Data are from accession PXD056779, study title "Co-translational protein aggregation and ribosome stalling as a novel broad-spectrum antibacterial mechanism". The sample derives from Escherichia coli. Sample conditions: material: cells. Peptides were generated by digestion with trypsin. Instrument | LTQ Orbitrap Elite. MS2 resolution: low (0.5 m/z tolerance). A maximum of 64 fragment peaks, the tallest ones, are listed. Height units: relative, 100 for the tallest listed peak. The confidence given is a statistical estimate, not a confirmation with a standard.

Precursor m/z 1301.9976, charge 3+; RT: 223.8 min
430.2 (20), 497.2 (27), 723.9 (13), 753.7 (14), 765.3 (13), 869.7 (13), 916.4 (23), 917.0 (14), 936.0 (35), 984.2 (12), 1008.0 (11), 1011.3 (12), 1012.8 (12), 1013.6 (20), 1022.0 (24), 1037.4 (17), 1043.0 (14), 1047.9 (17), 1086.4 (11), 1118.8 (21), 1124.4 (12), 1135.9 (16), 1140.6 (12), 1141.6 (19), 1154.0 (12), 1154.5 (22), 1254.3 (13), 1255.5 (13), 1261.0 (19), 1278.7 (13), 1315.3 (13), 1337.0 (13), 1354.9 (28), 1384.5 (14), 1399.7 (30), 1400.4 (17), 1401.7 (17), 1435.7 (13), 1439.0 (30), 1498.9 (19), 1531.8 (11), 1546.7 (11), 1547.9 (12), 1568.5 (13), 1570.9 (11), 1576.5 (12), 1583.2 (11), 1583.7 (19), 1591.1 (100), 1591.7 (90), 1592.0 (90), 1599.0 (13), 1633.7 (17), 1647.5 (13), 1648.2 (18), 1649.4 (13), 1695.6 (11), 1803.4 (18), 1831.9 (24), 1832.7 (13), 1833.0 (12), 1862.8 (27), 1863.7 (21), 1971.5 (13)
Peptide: LWFYLPVDYWHNVEPLPTSFWTEDVEVIALPK
Match probability: 90%
Close rivals: none close
PTMs: none
Calculated monoisotopic mass: 3902.9600 Da
Precursor error: +2.8 ppm
Bonds covered: 11 of 31
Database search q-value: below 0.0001
Residues whose order the peaks leave open: L1-Y4, P6-D8, Y9-W10, H11-V13, P15-L16, P17-T18, W21-V25, E26-K32
Peak assignments:
430.2 20 unknown
497.2 27 unknown
723.9 13 unknown
753.7 14 unknown
765.3 13 unknown
869.7 13 unknown
916.4 23 y16^2
917.0 14 unknown
936.0 35 unknown
984.2 12 unknown
1008.0 11 unknown
1011.3 12 unknown
1012.8 12 unknown
1013.6 20 unknown
1022.0 24 y18^2
1037.4 17 b16^2
1043.0 14 unknown
1047.9 17 unknown
1086.4 11 y19^2
1118.8 21 unknown
1124.4 12 unknown
1135.9 16 y20^2 or b18^2
1140.6 12 unknown
1141.6 19 unknown
1154.0 12 unknown
1154.5 22 unknown
1254.3 13 unknown
1255.5 13 unknown
1261.0 19 y22^2
1278.7 13 unknown
1315.3 13 unknown
1337.0 13 unknown
1354.9 28 unknown
1384.5 14 unknown
1399.7 30 y12
1400.4 17 unknown
1401.7 17 unknown
1435.7 13 y24^2
1439.0 30 unknown
1498.9 19 unknown
1531.8 11 unknown
1546.7 11 y13
1547.9 12 y13 13C
1568.5 13 b25^2
1570.9 11 unknown
1576.5 12 unknown
1583.2 11 unknown
1583.7 19 unknown
1591.1 100 y27^2
1591.7 90 unknown
1592.0 90 unknown
1599.0 13 unknown
1633.7 17 y14
1647.5 13 unknown
1648.2 18 y28^2
1649.4 13 unknown
1695.6 11 unknown
1803.4 18 unknown
1831.9 24 y16
1832.7 13 unknown
1833.0 12 unknown
1862.8 27 b14
1863.7 21 b14 13C
1971.5 13 unknown